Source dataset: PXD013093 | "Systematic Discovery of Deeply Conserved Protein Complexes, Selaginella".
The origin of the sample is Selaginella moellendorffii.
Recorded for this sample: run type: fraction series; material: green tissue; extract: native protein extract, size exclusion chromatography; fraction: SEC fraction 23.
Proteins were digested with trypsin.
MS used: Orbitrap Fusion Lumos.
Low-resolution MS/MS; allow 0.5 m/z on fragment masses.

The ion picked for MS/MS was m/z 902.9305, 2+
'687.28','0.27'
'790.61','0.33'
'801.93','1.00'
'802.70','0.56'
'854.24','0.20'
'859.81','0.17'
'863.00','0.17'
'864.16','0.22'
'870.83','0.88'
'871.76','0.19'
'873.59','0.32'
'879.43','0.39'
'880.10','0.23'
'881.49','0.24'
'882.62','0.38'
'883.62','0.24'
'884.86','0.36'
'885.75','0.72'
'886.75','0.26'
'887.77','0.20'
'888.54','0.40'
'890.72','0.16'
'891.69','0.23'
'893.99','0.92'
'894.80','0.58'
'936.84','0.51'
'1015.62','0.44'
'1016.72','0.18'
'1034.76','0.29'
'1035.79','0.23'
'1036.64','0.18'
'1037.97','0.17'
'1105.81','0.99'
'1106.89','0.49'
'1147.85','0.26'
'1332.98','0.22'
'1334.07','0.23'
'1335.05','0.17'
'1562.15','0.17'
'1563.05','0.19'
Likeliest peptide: KDGVEELEDQEEGVTK (highly likely)
Modifications: none
Intensity explained: 24%
Cleavages seen: 4 of 15
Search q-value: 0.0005
Protein's organism: Selaginella moellendorffii
Neutral mass: 1803.846 Da
Residues whose order the peaks leave open: K1-D2, G3-E6, E8-D9, Q10-K16
Labelled peaks: 790.61 (y7) | 1034.76 (y9) | 1147.85 (y10) | 1562.15 (y14) | 1015.62 (b9) | 882.62 (b8-H2O) | 893.99 (p-H2O^2+) | 1016.72 (b9 M+1) | 1035.79 (y9 M+1) | 1563.05 (y14 M+1)